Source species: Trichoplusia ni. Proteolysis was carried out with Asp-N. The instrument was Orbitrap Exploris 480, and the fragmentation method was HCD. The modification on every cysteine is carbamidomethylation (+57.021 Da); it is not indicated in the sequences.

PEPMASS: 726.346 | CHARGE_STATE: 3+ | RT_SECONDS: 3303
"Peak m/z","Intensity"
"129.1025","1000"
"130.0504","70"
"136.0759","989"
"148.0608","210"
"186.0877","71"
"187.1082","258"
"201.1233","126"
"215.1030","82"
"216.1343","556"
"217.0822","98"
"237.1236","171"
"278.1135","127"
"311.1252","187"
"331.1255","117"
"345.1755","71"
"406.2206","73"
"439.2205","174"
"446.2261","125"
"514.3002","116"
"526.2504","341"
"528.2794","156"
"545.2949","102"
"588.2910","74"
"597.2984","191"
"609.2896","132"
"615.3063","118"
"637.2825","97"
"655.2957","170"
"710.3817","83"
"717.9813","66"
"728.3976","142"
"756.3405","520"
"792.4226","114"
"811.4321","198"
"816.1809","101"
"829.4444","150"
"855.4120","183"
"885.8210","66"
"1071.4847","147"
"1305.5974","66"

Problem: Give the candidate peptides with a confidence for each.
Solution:
* DVKNASITYNSEVTESKYE, 0.99

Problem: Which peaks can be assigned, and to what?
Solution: 148.06 = y1 +E; 311.13 = y2 +Y; 439.22 = y3 +K; 526.25 = y4 +S; 655.30 = y5 +E; 756.34 = y6 +T; 855.41 = y7 +V; 1071.48 = y9 +SE; 215.10 = b2 +DV; 528.28 = b5 +KNA; 615.31 = b6 +S; 728.40 = b7 +I; 829.44 = b8 +T; 597.30 = b11²⁺ +YNS; 130.05 = y1-H2O; 637.28 = y5-H2O; 710.38 = b7-H2O; 811.43 = b8-H2O; 406.22 = b8-H2O²⁺; 588.29 = b11-H2O²⁺; 1305.60 = b12-NH3; 187.11 = a2; 186.09 = internal-NA; 201.12 = internal-SI; 216.13 = internal-SK; 217.08 = internal-SE; 278.11 = internal-YN; 331.13 = internal-NSE; 345.18 = internal-ESK; 446.23 = internal-TESK; 136.08 = immonium Y